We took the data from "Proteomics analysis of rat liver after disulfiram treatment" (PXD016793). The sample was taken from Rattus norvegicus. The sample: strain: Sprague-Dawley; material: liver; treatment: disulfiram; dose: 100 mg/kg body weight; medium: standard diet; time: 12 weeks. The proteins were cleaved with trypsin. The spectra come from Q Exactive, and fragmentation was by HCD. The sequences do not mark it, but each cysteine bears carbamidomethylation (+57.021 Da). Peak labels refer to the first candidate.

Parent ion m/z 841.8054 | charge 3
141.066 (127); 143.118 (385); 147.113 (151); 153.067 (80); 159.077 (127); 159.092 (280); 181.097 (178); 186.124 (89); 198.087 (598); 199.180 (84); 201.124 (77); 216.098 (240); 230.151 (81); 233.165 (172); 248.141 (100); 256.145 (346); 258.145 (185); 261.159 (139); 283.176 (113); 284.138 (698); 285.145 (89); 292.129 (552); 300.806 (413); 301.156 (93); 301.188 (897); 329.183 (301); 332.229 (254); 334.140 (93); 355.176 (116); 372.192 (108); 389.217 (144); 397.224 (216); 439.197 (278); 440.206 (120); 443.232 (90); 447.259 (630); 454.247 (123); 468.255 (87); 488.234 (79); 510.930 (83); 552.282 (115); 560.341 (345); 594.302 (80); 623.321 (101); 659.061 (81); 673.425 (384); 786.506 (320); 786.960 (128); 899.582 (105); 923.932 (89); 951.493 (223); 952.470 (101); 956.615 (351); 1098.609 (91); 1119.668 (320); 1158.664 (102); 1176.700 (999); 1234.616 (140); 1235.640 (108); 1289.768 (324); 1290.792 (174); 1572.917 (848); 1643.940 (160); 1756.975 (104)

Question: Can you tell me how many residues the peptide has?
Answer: Length: 23 residues.

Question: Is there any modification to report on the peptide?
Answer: Yes. Mods: deamidation on N20.

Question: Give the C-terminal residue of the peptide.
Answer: K, lysine.

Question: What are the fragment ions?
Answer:
* 147.11 = y1+ +K
* 332.23 = y3+ +GK
* 447.26 = y4+ +N[+0.9840]
* 560.34 = y5+ +L
* 673.43 = y6+ +L
* 786.51 = y7+ +L
* 899.58 = y8+ +L
* 956.62 = y9+ +G
* 1119.67 = y10+ +Y
* 1176.70 = y11+ +G
* 1289.77 = y12+ +I
* 1572.92 = y14+ +PW
* 786.96 = y14++
* 1643.94 = y15+ +A
* 159.08 = b2+ +AS
* 216.10 = b3+ +G
* 329.18 = b4+ +I
* 951.49 = b9+
* 1234.62 = b11+ +PW
* 141.07 = b2-H2O+
* 198.09 = b3-H2O+
* 301.19 = a4+
* 186.12 = int(GK)
* 233.17 = int(FL-CO)
* 256.15 = int(PW-CO)
* 258.15 = int(SGI)
* 261.16 = int(FL)
* 284.14 = int(PW)
* 292.13 = int(YQ)
* 355.18 = int(APW)
* 389.22 = int(QFL)
* 397.22 = int(PWI)
* 439.20 = int(YQF)
* 454.25 = int(PWIG)
* 552.28 = int(IYQF)
* 159.09 = imm(W)

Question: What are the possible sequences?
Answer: ASGIYQFLAPWIGYGLLLLN[+0.9840]GKK (confidence 0.99)

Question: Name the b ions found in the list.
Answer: b2, b3, b4, b9 and b11.

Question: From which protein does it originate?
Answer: Cytochrome P450 4A14 (Cyp4a14, P20817), residues 113 to 135 (shared; other genes: 1).